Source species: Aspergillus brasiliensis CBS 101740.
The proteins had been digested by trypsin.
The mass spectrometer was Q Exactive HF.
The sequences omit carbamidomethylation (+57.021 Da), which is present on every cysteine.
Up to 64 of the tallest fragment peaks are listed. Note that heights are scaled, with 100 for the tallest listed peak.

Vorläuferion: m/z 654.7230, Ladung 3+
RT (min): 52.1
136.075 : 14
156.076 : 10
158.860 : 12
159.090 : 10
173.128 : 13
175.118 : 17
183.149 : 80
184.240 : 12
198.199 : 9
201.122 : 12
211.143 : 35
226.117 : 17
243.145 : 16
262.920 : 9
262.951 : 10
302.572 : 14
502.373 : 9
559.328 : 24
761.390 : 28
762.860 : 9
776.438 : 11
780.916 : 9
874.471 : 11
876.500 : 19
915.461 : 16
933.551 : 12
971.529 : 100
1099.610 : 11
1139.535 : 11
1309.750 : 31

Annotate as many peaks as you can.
{"imm. W": 159.090, "int. LS-CO": 173.128, "y1": 175.118, "a2": 183.149, "int. LS": 201.122, "b2": 211.143, "int. NK": 243.145, "y4": 559.328, "y6": 761.390, "y13(2+)": 776.438, "y7": 874.471, "y15(2+)": 876.500, "y8": 971.529, "y9": 1099.610, "y11": 1309.750}

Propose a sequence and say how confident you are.
PLSINKPLKPLSDWVVR, almost certain

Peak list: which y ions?
y1, y4, y6, y7, y8, y9, y11, y13 and y15.

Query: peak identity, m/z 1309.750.
m/z 1309.750 represents y11, namely the last 11 residues (PLKPLSDWVVR), charge 1+.